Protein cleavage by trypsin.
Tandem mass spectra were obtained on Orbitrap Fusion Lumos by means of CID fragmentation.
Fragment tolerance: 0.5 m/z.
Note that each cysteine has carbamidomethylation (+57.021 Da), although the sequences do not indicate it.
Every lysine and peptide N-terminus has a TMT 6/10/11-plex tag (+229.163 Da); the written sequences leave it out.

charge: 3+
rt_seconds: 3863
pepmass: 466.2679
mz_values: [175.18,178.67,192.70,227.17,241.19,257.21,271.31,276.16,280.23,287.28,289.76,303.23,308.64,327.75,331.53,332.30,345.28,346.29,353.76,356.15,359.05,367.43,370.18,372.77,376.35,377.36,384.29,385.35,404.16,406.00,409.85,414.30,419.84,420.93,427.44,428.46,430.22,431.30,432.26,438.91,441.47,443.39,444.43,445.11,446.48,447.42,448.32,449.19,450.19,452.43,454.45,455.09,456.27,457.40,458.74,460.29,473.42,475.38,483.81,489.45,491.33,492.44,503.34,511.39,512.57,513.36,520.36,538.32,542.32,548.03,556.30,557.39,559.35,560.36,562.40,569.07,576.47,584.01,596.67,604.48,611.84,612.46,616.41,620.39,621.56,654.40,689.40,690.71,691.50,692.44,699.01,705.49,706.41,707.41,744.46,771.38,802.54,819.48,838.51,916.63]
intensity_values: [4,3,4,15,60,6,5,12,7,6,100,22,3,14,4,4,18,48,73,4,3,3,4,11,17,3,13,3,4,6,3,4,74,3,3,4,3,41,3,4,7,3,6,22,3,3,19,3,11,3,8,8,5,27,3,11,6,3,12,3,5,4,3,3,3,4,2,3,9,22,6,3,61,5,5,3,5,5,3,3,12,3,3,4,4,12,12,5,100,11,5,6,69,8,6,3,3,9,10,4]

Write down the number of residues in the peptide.
It has 10 residues.

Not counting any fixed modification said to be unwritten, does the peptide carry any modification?
No, none to report.

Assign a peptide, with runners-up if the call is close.
1. GPPPLFQQQR, 99%

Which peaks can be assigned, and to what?
y1 175.18
b3^2+ 241.19
b1 287.28
b4^2+ 289.76
y2 303.23
b5^2+ 346.29
y5^2+ 353.76
b2 384.29
b2 M+1 385.35
b6^2+ 419.84
y3 431.30
y3 M+1 432.26
parent-18^3+ 460.29
b7^2+ 483.81
y4-17 542.32
b8^2+ 548.03
y4 559.35
b9^2+ 611.84
y5-17 689.40
b5 691.50
b5 M+1 692.44
y5 706.41
y5 M+1 707.41
y6 819.48
b6 838.51
y7 916.63